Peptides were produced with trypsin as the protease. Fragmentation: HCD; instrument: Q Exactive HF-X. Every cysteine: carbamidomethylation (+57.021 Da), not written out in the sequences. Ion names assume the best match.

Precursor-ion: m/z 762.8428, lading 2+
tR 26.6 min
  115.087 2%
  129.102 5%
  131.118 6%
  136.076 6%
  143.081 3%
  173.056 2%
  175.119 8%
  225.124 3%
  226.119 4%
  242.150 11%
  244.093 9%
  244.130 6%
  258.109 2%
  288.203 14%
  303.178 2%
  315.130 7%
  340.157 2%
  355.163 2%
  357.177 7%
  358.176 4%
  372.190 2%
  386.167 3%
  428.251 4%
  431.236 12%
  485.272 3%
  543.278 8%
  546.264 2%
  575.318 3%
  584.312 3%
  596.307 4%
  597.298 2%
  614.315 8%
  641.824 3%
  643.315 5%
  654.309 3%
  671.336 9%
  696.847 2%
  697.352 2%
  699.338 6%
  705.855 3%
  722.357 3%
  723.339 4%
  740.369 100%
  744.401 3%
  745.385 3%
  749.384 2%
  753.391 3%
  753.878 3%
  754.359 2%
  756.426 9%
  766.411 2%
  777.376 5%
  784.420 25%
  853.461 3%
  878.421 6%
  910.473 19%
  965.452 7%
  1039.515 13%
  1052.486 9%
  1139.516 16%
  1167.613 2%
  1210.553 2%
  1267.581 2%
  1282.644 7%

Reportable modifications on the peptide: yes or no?
Modifications to report: none.

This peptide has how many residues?
16 residues.

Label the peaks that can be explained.
ion	m/z
y(1) +R	175.119
y(2) +L	288.203
y(5) +SEA	575.318
y(7) +SD	777.376
y(8) +T	878.421
y(9) +S	965.452
y(10) +S	1052.486
y(11) +S	1139.516
y(12) +A	1210.553
y(13) +G	1267.581
b(2) +AA	143.081
b(3) +D	258.109
b(4) +G	315.130
b(5) +A	386.167
a(2)	115.087
ADG internal	244.093

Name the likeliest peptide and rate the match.
AADGASSSTSDSEALR
Reliability: firm, 99%
Other candidates: none found

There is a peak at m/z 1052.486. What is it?
m/z 1052.486 is assigned as y(10), that is, the last 10 residues (SSTSDSEALR), charge 1+.

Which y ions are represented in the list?
y1, y2, y5, y7, y8, y9, y10, y11, y12 and y13.

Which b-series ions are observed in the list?
b2, b3, b4 and b5.